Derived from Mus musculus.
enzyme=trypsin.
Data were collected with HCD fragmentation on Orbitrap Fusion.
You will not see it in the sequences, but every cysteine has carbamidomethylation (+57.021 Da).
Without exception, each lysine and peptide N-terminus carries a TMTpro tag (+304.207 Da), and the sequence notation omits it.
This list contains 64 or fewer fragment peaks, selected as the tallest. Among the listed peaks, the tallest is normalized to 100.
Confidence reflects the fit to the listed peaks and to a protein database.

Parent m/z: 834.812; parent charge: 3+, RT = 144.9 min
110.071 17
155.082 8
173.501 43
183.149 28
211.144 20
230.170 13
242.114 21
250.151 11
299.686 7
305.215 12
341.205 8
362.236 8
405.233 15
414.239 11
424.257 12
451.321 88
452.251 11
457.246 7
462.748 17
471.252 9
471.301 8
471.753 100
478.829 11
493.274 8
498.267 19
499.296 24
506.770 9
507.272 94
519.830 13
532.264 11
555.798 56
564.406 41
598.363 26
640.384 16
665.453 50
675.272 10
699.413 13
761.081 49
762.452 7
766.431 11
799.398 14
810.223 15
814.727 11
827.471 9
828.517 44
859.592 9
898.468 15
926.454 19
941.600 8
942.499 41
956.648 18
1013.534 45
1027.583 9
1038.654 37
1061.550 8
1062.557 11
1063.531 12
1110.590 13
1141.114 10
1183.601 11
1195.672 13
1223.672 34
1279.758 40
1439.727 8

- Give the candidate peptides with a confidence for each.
    GHVTQDAPIPGSPLYTIK, near certain

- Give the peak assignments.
  imm H 110.07, int(PG) 155.08, int(PI-CO) 183.15, int(PI) 211.14, int(PGS) 242.11, b2++ 250.15, b3++ 299.69, tag ion 305.22, b4-H2O++ 341.21, b1 362.24, b5-H2O++ 405.23, b5++ 414.24, y1 451.32, int(PIPGS) 452.25, b6-H2O++ 462.75, y5++ 471.30, b6++ 471.75, b7-H2O++ 498.27, b2 499.30, b7++ 507.27, y6++ 519.83, b8++ 555.80, y2 564.41, b3 598.36, y9++ 640.38, y3 665.45, b4 699.41, b5 827.47, y4 828.52, y5 941.60, b6 942.50, b7 1013.53, y6 1038.65, b8 1110.59, a9 1195.67, b9 1223.67, y9 1279.76

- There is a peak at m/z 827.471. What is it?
  The peak at m/z 827.471 is the ion b5, which here means the first 5 residues (GHVTQ), charge 1+.

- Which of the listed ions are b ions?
  b1, b2, b3, b4, b5, b6, b7, b8 and b9.

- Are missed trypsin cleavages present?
  Missed cleavages: none.